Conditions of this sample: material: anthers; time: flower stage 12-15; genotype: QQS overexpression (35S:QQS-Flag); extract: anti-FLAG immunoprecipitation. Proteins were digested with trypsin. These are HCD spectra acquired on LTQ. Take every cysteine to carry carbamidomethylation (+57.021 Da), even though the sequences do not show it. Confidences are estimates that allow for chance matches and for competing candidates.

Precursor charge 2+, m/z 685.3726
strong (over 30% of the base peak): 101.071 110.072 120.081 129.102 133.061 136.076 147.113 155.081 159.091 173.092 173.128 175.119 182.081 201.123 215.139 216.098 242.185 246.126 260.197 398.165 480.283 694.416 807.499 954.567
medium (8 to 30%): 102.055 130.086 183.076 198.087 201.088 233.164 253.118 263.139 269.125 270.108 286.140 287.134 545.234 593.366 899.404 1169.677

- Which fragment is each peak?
    120.081 imm(F)
  136.076 imm(Y)
  129.102 y1-H2O
  216.098 SQ internal
  694.416 y6
  954.567 y8
  147.113 y1
  807.499 y7
  173.092 a2
  480.283 y4
  398.165 b4-H2O
  260.197 y2
  101.071 imm(Q)
  242.185 y2-H2O
  215.139 LT internal
  198.087 SQ-H2O internal
  130.086 y1-NH3
  183.076 b2-H2O
  201.088 b2
  593.366 y5
  287.134 ASQ internal
  102.055 a1
  270.108 b3-H2O
  269.125 ASQ-H2O internal
  545.234 b5-H2O

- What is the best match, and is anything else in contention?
    EASQFLTLGYIK (0.99)

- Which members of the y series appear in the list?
  y1, y2, y4, y5, y6, y7 and y8.